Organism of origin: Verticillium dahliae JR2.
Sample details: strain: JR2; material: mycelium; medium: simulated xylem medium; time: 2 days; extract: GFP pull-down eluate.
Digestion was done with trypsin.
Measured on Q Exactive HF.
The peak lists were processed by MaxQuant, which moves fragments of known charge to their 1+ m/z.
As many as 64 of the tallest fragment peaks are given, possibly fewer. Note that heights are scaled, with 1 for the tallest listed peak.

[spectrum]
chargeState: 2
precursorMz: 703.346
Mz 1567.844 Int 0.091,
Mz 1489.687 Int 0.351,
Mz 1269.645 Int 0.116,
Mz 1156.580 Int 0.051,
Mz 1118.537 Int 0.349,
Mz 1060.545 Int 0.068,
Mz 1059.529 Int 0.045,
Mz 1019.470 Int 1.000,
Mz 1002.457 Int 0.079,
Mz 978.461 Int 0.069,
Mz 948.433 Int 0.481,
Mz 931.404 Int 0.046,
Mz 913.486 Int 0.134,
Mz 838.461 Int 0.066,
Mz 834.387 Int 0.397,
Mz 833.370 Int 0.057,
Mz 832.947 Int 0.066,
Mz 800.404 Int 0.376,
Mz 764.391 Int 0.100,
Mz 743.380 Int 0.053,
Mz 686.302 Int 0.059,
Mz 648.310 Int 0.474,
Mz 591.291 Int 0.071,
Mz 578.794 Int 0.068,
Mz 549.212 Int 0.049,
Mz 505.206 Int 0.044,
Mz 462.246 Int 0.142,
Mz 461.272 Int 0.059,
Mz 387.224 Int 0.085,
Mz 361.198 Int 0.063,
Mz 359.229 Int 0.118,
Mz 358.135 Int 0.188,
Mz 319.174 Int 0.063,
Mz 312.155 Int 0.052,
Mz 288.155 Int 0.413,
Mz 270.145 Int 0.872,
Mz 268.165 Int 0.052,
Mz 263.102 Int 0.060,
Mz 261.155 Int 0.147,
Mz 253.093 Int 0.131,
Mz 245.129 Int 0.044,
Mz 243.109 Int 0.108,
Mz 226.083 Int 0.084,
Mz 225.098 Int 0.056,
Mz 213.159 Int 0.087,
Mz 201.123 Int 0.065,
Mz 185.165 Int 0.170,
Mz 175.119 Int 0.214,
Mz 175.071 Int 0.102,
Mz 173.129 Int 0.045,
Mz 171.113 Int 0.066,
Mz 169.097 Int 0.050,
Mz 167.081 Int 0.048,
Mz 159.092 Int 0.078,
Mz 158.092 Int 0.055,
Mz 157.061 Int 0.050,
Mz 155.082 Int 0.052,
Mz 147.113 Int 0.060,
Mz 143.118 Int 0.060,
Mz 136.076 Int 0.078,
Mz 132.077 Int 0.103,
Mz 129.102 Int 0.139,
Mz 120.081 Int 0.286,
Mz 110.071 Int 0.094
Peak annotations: [(175.119, "y1"), (361.198, "y2"), (462.246, "y3"), (591.291, "y4"), (648.310, "y5"), (834.387, "y6"), (948.433, "y7"), (1019.470, "y8"), (1118.537, "y9"), (175.071, "b2"), (288.155, "b3"), (387.224, "b4"), (158.092, "y1-NH3"), (931.404, "y7-NH3"), (157.061, "b2-H2O"), (270.145, "b3-H2O"), (359.229, "a4"), (143.118, "internal VA-CO"), (171.113, "internal VA"), (173.129, "internal SL-CO"), (185.165, "internal LV-CO"), (201.123, "internal SL"), (213.159, "internal LV"), (159.092, "immonium W")]
Proposed peptide: SSLVANWGETWR (confidence 0.99)
Mods: none | Calculated mass: 1404.6786 Da | Bond coverage: 10 of 11 | Protein: Mandelate racemase/muconate lactonizing enzyme C-terminal domain-containing protein (BJF96_g3014, A0A2J8F7A9) | Residues: 81-92 | Taxon: Verticillium dahliae | Precursor neutral mass: 1404.677 Da | Peptide ends: one end was not made by the enzyme | Residues whose order the peaks leave open: none